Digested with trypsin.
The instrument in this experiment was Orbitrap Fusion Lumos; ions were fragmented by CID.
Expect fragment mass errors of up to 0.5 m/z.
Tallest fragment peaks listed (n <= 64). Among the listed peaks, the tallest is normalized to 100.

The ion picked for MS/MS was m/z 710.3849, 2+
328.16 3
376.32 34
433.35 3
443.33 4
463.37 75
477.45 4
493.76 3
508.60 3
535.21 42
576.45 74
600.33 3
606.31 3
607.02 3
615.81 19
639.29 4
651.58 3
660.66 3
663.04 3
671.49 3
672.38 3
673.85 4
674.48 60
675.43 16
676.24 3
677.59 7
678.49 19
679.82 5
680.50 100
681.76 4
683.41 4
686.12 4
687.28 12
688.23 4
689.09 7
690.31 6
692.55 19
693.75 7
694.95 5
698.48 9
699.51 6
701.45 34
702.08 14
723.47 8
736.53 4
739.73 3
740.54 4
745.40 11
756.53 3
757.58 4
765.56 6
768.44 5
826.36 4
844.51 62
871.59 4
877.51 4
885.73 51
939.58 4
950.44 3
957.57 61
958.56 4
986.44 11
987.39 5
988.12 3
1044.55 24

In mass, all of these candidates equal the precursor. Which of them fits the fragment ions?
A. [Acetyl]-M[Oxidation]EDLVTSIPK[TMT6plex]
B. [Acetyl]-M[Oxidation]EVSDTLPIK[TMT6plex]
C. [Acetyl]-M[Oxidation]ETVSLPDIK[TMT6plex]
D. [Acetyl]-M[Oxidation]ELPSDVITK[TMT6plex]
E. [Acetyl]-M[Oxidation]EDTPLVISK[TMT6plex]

The answer is E, [Acetyl]-M[Oxidation]EDTPLVISK[TMT6plex]. Counting the matched b and y ions gives 6 for A, 4 for B, 5 for C, 6 for D and 14 for E.

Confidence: 0.99
Fragment annotation: 376.32 -> y1, 443.33 -> y6²⁺, 463.37 -> y2, 535.21 -> b4, 576.45 -> y3, 615.81 -> y9²⁺, 701.45 -> precursor-H2O²⁺, 745.40 -> b6, 826.36 -> b7-H2O, 844.51 -> b7, 885.73 -> y6, 939.58 -> b8-H2O, 957.57 -> b8, 958.56 -> b8 isotope, 1044.55 -> b9